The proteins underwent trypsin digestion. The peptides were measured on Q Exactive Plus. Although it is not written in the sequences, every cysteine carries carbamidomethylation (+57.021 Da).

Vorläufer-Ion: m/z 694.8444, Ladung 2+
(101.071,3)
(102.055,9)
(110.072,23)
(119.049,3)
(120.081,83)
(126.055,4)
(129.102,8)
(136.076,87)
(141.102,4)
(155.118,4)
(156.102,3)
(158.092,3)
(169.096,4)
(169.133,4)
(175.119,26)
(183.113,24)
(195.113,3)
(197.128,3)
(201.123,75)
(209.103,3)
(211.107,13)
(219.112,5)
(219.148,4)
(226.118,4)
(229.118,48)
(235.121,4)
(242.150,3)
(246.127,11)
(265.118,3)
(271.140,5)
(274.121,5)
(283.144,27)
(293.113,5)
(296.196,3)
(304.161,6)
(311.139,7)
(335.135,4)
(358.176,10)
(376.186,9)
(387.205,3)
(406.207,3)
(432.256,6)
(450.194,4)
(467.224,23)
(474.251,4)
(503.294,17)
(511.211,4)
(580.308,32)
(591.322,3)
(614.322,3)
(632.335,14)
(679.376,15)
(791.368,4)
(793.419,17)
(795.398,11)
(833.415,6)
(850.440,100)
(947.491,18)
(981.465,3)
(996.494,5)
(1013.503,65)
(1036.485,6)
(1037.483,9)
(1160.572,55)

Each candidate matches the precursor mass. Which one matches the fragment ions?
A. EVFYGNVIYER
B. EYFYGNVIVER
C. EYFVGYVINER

Choice A, EVFYGNVIYER. Tally of matched b and y ions: 11 for A, 3 for B and 5 for C.

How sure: almost certain, 99%
Assignments:
  102.055 a1
  120.081 imm(F)
  136.076 imm(Y)
  158.092 y1-17
  175.119 y1
  201.123 a2
  211.107 b2-18
  229.118 b2
  265.118 internal-YE-28
  271.140 internal-GNV
  283.144 internal-FY-28
  293.113 internal-YE
  304.161 y2
  311.139 internal-FY
  335.135 internal-YGN
  358.176 b3-18
  376.186 b3
  450.194 y3-17
  467.224 y3
  580.308 y4
  679.376 y5
  791.368 b7-18
  793.419 y6
  833.415 y7-17
  850.440 y7
  1013.503 y8
  1160.572 y9